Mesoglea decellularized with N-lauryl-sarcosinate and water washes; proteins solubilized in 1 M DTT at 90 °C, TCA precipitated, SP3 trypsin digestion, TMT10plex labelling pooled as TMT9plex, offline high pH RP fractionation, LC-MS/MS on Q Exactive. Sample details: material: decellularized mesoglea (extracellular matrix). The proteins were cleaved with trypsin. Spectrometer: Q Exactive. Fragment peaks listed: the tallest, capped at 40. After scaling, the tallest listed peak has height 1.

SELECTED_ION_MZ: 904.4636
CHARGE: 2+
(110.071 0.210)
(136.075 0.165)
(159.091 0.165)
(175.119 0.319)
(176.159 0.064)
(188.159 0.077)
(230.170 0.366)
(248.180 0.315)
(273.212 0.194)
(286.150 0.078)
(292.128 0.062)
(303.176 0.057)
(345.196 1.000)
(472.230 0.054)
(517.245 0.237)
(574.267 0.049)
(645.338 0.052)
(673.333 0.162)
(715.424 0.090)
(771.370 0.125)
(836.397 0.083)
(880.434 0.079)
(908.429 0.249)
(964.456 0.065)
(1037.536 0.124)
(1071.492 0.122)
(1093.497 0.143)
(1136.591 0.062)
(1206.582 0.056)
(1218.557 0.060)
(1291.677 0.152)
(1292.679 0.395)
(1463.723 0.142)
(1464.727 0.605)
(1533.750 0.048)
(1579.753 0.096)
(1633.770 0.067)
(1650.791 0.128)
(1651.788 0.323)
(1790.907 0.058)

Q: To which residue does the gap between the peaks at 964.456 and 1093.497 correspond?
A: Taking the difference yields 129.041, in agreement with glutamate (E), residue mass 129.043.

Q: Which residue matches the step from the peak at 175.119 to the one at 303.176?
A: The residue mass of glutamine (Q) is 128.059, which matches the gap of 128.057.

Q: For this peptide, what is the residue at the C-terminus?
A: R (arginine).

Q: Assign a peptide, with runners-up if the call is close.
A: [TMT6plex]-N[Deamidated]GDGVYQELLWQR (confident)

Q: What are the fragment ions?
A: 136.075 Imm-Y | 159.091 Imm-W | 175.119 y1 | 230.170 cleaved tag | 286.150 y2-NH3 | 292.128 int YQ | 303.176 y2 | 345.196 b1 | 472.230 y3-NH3 | 517.245 b3 | 574.267 b4 | 645.338 a5 | 673.333 b5 | 715.424 y5 | 836.397 b6 | 964.456 b7 | 1093.497 b8 | 1206.582 b9 | 1291.677 y10 | 1463.723 y12

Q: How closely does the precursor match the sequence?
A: From the calculated m/z, 904.4625, an error of +1.3 ppm follows.

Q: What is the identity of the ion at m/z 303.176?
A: The ion observed at m/z 303.176 is y2. It represents the last 2 residues (QR), charge 1+.

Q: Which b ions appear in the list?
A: b1, b3, b4, b5, b6, b7, b8 and b9.

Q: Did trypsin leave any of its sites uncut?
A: Missed cleavages: none.